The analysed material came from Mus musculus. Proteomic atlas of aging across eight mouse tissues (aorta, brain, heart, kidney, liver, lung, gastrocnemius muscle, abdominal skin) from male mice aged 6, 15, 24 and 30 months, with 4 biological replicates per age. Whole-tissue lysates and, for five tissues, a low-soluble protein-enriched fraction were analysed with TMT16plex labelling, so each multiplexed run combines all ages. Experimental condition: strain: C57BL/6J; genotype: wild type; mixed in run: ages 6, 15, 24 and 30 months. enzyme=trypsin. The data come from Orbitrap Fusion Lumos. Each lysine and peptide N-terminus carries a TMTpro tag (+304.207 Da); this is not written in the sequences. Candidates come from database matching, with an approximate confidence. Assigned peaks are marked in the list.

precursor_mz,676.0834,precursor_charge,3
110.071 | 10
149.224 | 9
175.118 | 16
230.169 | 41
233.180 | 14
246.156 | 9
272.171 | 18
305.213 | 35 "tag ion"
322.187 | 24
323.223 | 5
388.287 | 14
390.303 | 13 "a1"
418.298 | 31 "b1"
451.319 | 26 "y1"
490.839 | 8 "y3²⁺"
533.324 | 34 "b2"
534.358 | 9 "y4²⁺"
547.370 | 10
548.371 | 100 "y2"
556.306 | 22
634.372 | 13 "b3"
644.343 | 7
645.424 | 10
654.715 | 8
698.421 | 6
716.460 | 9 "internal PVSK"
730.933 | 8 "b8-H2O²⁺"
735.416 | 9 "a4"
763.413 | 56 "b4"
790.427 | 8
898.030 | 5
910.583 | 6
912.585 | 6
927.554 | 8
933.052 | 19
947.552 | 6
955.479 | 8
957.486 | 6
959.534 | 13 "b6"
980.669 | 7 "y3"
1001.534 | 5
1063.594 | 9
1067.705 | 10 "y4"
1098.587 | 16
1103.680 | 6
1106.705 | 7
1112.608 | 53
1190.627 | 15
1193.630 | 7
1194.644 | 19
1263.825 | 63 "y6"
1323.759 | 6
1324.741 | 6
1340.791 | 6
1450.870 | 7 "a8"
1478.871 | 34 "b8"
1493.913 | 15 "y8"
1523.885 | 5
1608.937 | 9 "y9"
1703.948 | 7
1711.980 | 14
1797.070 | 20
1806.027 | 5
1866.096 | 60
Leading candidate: IDTEPVSKPK
Posterior probability: 99%
Not ruled out: none in contention
Monoisotopic mass: 2025.2292 Da
Mass error: -0.4 ppm
Explained intensity: 48%
Bond coverage: 8 of 9
Taxon: Mus musculus
Measured neutral mass: 2025.228 Da
Order taken from the database: P5-V6